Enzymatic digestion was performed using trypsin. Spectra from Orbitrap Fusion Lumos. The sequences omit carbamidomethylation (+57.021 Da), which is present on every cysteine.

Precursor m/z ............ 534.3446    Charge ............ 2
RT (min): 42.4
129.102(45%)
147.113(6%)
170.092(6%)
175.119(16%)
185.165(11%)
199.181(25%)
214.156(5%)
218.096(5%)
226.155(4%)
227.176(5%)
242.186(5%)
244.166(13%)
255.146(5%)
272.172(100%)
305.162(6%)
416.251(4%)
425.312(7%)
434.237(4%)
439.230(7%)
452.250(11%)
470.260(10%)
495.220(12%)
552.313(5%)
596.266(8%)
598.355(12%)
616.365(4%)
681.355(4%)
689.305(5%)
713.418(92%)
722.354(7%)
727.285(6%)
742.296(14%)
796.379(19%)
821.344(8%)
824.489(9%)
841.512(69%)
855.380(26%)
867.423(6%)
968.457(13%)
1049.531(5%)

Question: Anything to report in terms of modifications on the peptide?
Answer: None to report.

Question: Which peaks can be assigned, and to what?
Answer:
ion	m/z
y1 +K	147.113
y2 +P	244.166
y4 +TA	416.251
y6 +TV	616.365
y7 +P	713.418
y8 +K	841.512
b2 +II	227.176
y1-H2O	129.102
y2-H2O	226.155
y6-H2O	598.355
y8-NH3	824.489
a2	199.181
internal PTVTA	470.260

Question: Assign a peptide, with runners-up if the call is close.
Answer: IIKPTVTAPK
How sure: confident, 99%
Next best: n/a
Likely interfering peptide: SLTHLEDPR (2+), giving y1 175.119, y2 272.172, b4 439.230, b5 552.313, b6 681.355, b7 796.379